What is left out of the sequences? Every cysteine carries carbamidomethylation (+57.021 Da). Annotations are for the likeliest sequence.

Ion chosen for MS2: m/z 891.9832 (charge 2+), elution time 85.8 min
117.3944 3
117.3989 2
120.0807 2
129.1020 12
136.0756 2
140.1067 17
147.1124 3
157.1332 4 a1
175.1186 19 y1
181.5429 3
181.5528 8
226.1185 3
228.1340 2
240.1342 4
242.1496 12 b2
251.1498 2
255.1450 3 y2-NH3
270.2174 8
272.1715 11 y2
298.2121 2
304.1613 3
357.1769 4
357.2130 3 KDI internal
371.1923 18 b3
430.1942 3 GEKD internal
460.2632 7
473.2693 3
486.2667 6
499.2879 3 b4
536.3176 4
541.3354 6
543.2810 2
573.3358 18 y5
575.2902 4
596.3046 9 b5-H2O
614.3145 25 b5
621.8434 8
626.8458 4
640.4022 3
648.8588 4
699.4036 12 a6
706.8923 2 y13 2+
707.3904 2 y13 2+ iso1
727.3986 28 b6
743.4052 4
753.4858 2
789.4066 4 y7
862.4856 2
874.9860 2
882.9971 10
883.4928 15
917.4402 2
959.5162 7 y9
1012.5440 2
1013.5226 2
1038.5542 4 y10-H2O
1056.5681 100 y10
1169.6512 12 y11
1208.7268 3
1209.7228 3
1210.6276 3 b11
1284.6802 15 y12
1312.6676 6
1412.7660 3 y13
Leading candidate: K[Propionyl]GEKDIPGLTDTTVPR 0.85
Modified residues: propionylation on K1; Molecular formula: C77H131N21O27; Theoretical neutral mass: 1781.9523 Da; Source protein: Small ribosomal subunit protein eS6 (RPS6, P62753); Location: 116-131; Species: Homo sapiens; Measured neutral mass: 1781.952 Da; Residues the ladder does not order: K1-G2, G8-L9, T10-D11, T12-V14

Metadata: The study's record names Escherichia coli and Homo sapiens. Sample conditions: strain: A549; material: cells; treatment: 4% formaldehyde fixation; dose: 1 mM labeling reagent; time: 30 min labeling; medium: Ham's F-12K with 10% FBS. The digestion used trypsin. Spectra from Orbitrap Eclipse, fragmentation method HCD.